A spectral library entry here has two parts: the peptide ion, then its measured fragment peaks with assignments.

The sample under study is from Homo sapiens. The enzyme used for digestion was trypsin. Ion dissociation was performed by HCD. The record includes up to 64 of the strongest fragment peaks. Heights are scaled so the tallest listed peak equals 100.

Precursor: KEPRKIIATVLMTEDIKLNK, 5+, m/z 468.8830
peak_mz 546.293 intensity 100 annotation y9²⁺,
peak_mz 480.774 intensity 92 annotation y8²⁺,
peak_mz 129.103 intensity 89 annotation y1-H2O,
peak_mz 157.134 intensity 84 annotation internal IA-CO,
peak_mz 568.863 intensity 83 annotation b10²⁺,
peak_mz 602.825 intensity 73,
peak_mz 448.519 intensity 67,
peak_mz 519.329 intensity 62 annotation b9²⁺,
peak_mz 185.129 intensity 60 annotation internal IA,
peak_mz 960.539 intensity 60 annotation y8,
peak_mz 631.256 intensity 43,
peak_mz 730.448 intensity 41 annotation y6,
peak_mz 240.135 intensity 37 annotation b2-H2O,
peak_mz 859.489 intensity 36 annotation y7,
peak_mz 217.138 intensity 35 annotation internal LM-CO,
peak_mz 169.134 intensity 35,
peak_mz 780.513 intensity 34,
peak_mz 173.129 intensity 33 annotation internal TV-CO,
peak_mz 630.756 intensity 33,
peak_mz 510.324 intensity 32 annotation b9-H2O²⁺,
peak_mz 136.076 intensity 31,
peak_mz 879.578 intensity 29,
peak_mz 374.242 intensity 24 annotation y3,
peak_mz 615.422 intensity 23 annotation y5,
peak_mz 609.247 intensity 23,
peak_mz 560.359 intensity 22,
peak_mz 253.142 intensity 22,
peak_mz 160.080 intensity 22,
peak_mz 502.337 intensity 21 annotation y4,
peak_mz 370.247 intensity 21,
peak_mz 608.745 intensity 21,
peak_mz 147.113 intensity 21 annotation y1,
peak_mz 733.313 intensity 20,
peak_mz 346.126 intensity 20 annotation internal TED,
peak_mz 205.101 intensity 19 annotation internal MT-CO,
peak_mz 239.090 intensity 19,
peak_mz 308.215 intensity 19 annotation y5²⁺,
peak_mz 233.096 intensity 18 annotation internal MT,
peak_mz 115.087 intensity 18,
peak_mz 638.235 intensity 18,
peak_mz 421.174 intensity 17,
peak_mz 554.866 intensity 17,
peak_mz 420.839 intensity 17,
peak_mz 203.104 intensity 16 annotation internal TE-CO,
peak_mz 537.283 intensity 16,
peak_mz 559.858 intensity 15 annotation b10-H2O²⁺,
peak_mz 594.329 intensity 15 annotation y10-H2O²⁺ iso1,
peak_mz 231.098 intensity 15 annotation internal TE,
peak_mz 175.119 intensity 15,
peak_mz 201.125 intensity 15 annotation internal TV,
peak_mz 364.243 intensity 15,
peak_mz 245.133 intensity 14 annotation internal LM,
peak_mz 593.827 intensity 14 annotation y10-H2O²⁺,
peak_mz 199.181 intensity 13,
peak_mz 130.087 intensity 13 annotation y1-NH3,
peak_mz 625.404 intensity 13 annotation b11²⁺,
peak_mz 458.198 intensity 13,
peak_mz 242.151 intensity 13,
peak_mz 359.236 intensity 12,
peak_mz 258.145 intensity 12 annotation b2,
peak_mz 438.526 intensity 11,
peak_mz 120.081 intensity 11,
peak_mz 185.166 intensity 11,
peak_mz 261.157 intensity 11 annotation y2
Estimated confidence: 99%

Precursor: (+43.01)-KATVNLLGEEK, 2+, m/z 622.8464
peak_mz 129.102 intensity 100 annotation y1-H2O,
peak_mz 155.081 intensity 25,
peak_mz 462.218 intensity 24 annotation y4,
peak_mz 147.113 intensity 24 annotation y1,
peak_mz 309.155 intensity 17,
peak_mz 130.086 intensity 16 annotation y1-NH3,
peak_mz 86.097 intensity 16 annotation Imm-L/I,
peak_mz 258.145 intensity 15 annotation y2-H2O,
peak_mz 575.303 intensity 15 annotation y5,
peak_mz 802.428 intensity 14 annotation y7,
peak_mz 638.847 intensity 13,
peak_mz 276.153 intensity 12 annotation y2,
peak_mz 688.386 intensity 12 annotation y6,
peak_mz 337.150 intensity 10,
peak_mz 1073.582 intensity 9 annotation y10,
peak_mz 155.118 intensity 9,
peak_mz 901.495 intensity 9 annotation y8,
peak_mz 1002.537 intensity 9 annotation y9,
peak_mz 731.899 intensity 8,
peak_mz 200.139 intensity 7,
peak_mz 102.055 intensity 7 annotation Imm-E,
peak_mz 226.118 intensity 6 annotation b2-NH3,
peak_mz 614.330 intensity 6 annotation prec-NH3²⁺,
peak_mz 182.129 intensity 6,
peak_mz 398.239 intensity 6 annotation internal NLLG,
peak_mz 240.134 intensity 5,
peak_mz 127.087 intensity 5,
peak_mz 767.408 intensity 5,
peak_mz 228.134 intensity 5,
peak_mz 120.081 intensity 5,
peak_mz 315.166 intensity 5 annotation internal TVN,
peak_mz 243.146 intensity 5 annotation b2,
peak_mz 198.123 intensity 5,
peak_mz 380.234 intensity 5,
peak_mz 855.423 intensity 5,
peak_mz 299.173 intensity 4,
peak_mz 387.187 intensity 4 annotation y3-H2O,
peak_mz 115.087 intensity 4,
peak_mz 159.113 intensity 4,
peak_mz 275.207 intensity 4,
peak_mz 408.230 intensity 4,
peak_mz 187.071 intensity 4,
peak_mz 172.107 intensity 3 annotation b1,
peak_mz 110.072 intensity 3,
peak_mz 101.108 intensity 3 annotation Imm-K,
peak_mz 327.171 intensity 3,
peak_mz 327.203 intensity 3 annotation internal VNL,
peak_mz 173.129 intensity 3,
peak_mz 183.113 intensity 3,
peak_mz 785.400 intensity 3 annotation y7-NH3,
peak_mz 254.150 intensity 3,
peak_mz 225.135 intensity 3 annotation b2-H2O,
peak_mz 143.118 intensity 3,
peak_mz 405.198 intensity 3 annotation y3,
peak_mz 380.191 intensity 3,
peak_mz 1130.564 intensity 3,
peak_mz 141.102 intensity 3,
peak_mz 101.071 intensity 3,
peak_mz 499.285 intensity 3,
peak_mz 238.118 intensity 2,
peak_mz 601.341 intensity 2,
peak_mz 261.156 intensity 2,
peak_mz 477.211 intensity 2,
peak_mz 214.119 intensity 2
Estimated confidence: 99%

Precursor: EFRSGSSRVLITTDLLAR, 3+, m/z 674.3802
peak_mz 631.365 intensity 100 annotation y17³⁺,
peak_mz 668.708 intensity 91 annotation prec-NH3³⁺,
peak_mz 775.405 intensity 66 annotation b14²⁺,
peak_mz 668.377 intensity 54 annotation prec-H2O³⁺,
peak_mz 159.092 intensity 54,
peak_mz 472.327 intensity 50 annotation y4,
peak_mz 175.120 intensity 28 annotation y1,
peak_mz 789.453 intensity 28 annotation y7,
peak_mz 921.474 intensity 27,
peak_mz 187.145 intensity 27 annotation internal IT-CO,
peak_mz 1135.612 intensity 19,
peak_mz 637.342 intensity 19,
peak_mz 822.413 intensity 19,
peak_mz 795.460 intensity 18 annotation y15²⁺ iso1,
peak_mz 302.151 intensity 17,
peak_mz 831.949 intensity 17 annotation b15²⁺,
peak_mz 660.379 intensity 17,
peak_mz 660.035 intensity 17,
peak_mz 888.494 intensity 16 annotation b16²⁺,
peak_mz 215.139 intensity 16 annotation internal IT,
peak_mz 902.530 intensity 15 annotation y8,
peak_mz 924.510 intensity 15,
peak_mz 924.021 intensity 15 annotation b17²⁺,
peak_mz 794.963 intensity 14 annotation y15²⁺,
peak_mz 136.076 intensity 14,
peak_mz 130.066 intensity 13,
peak_mz 603.322 intensity 13,
peak_mz 454.224 intensity 13 annotation b8²⁺,
peak_mz 171.151 intensity 11,
peak_mz 1034.559 intensity 11,
peak_mz 799.453 intensity 11,
peak_mz 496.995 intensity 11,
peak_mz 147.113 intensity 10,
peak_mz 199.181 intensity 10,
peak_mz 864.495 intensity 10 annotation y16-NH3²⁺,
peak_mz 881.415 intensity 9,
peak_mz 688.399 intensity 9 annotation y6,
peak_mz 710.886 intensity 9,
peak_mz 989.486 intensity 9 annotation b9-NH3,
peak_mz 766.391 intensity 9 annotation b14-H2O²⁺,
peak_mz 129.103 intensity 9,
peak_mz 889.469 intensity 9,
peak_mz 1102.566 intensity 9 annotation b10-NH3,
peak_mz 748.376 intensity 8,
peak_mz 707.373 intensity 8,
peak_mz 666.294 intensity 8,
peak_mz 120.081 intensity 7 annotation Imm-F,
peak_mz 890.425 intensity 7 annotation b8-NH3,
peak_mz 110.072 intensity 7,
peak_mz 130.087 intensity 7,
peak_mz 659.706 intensity 7,
peak_mz 760.366 intensity 7,
peak_mz 1015.626 intensity 7 annotation y9,
peak_mz 961.484 intensity 7,
peak_mz 731.028 intensity 7,
peak_mz 788.399 intensity 7,
peak_mz 246.183 intensity 7,
peak_mz 157.134 intensity 7,
peak_mz 754.370 intensity 7,
peak_mz 1039.513 intensity 7,
peak_mz 768.392 intensity 7,
peak_mz 315.042 intensity 7,
peak_mz 199.145 intensity 7,
peak_mz 229.131 intensity 7 annotation y2-NH3
Estimated confidence: 99%